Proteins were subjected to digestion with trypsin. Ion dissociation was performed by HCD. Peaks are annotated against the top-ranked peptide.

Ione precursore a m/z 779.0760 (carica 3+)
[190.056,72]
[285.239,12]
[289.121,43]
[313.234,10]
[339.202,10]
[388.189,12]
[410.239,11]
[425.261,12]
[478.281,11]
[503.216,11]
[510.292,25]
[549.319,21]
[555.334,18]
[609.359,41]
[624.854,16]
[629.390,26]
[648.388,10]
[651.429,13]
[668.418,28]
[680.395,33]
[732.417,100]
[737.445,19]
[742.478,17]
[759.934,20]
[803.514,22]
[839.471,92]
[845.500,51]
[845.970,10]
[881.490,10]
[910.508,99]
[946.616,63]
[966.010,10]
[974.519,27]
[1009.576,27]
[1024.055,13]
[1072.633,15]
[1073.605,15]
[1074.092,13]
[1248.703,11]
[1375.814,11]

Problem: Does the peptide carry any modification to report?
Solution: Yep: acetylation on the N-terminus and oxidation on M1.

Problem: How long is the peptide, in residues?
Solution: 21 amino acid residues.

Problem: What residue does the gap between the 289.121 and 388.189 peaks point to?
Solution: The distance between the peaks is 99.068, which fits the residue mass of valine (V), 99.068.

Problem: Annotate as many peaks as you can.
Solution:
425.261  y3 +HIR
651.429  y5 +LL
946.616  y8 +PVV
1375.814  y12
845.970  y15++ +NSN
881.490  y16++ +A
974.519  y18++ +DA
1024.055  y19++ +V
289.121  b2 +[Acetyl]-M[Oxidation]V
388.189  b3 +V
503.216  b4 +D
966.010  y18-NH3++

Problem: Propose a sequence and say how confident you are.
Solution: [Acetyl]-M[Oxidation]VVDAANSNGPFQPVVLLHIR - near certain

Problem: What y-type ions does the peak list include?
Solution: y3, y5, y8, y12, y15, y16, y18 and y19.